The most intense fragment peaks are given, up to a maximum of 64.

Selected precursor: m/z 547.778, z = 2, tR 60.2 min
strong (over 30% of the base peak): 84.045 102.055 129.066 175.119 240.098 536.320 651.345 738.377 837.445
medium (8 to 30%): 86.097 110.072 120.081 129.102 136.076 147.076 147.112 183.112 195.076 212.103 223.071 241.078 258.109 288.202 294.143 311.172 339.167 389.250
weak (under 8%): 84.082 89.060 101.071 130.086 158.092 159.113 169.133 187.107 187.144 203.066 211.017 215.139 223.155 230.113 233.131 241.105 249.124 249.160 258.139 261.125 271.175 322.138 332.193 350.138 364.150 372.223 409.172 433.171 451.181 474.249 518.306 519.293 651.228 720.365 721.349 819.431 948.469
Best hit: EQVSDFTLR
Conf.: almost certain
Not ruled out: none in contention
Modifications: none; Monoisotopic mass: 1093.5404 Da; Explained intensity: 70%; Bonds covered: 7 of 8; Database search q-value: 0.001; Measured neutral mass: 1093.541 Da; Order not shown by the fragments: E1-Q2
What each peak is: y_1 at 175.119, y_2 at 288.202, y_3 at 389.250, y_4 at 536.320, y_5 at 651.345, y_6 at 738.377, y_7 at 837.445, b_2 at 258.109, y_1-NH3 at 158.092, y_2-NH3 at 271.175, y_3-NH3 at 372.223, y_4-H2O at 518.306, y_4-NH3 at 519.293, y_6-H2O at 720.365, y_6-NH3 at 721.349, y_7-H2O at 819.431, y_8-NH3 at 948.469, y_8-H2O(2+) at 474.249, b_2-H2O at 240.098, b_2-NH3 at 241.078, b_3-H2O at 339.167, a_1 at 102.055, a_2 at 230.113, internal VS-CO at 159.113, internal VS at 187.107, internal TL-CO at 187.144, internal SD at 203.066, internal TL at 215.139, internal FT at 249.124, internal DFT at 364.150, internal SDFT at 451.181, imm(E-H2O) at 84.045, imm(L/I) at 86.097, imm(Q) at 101.071, imm(F) at 120.081

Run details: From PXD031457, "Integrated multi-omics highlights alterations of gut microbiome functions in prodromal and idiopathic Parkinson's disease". Proteolysis was carried out with trypsin. Note that the instrument was Q Exactive HF.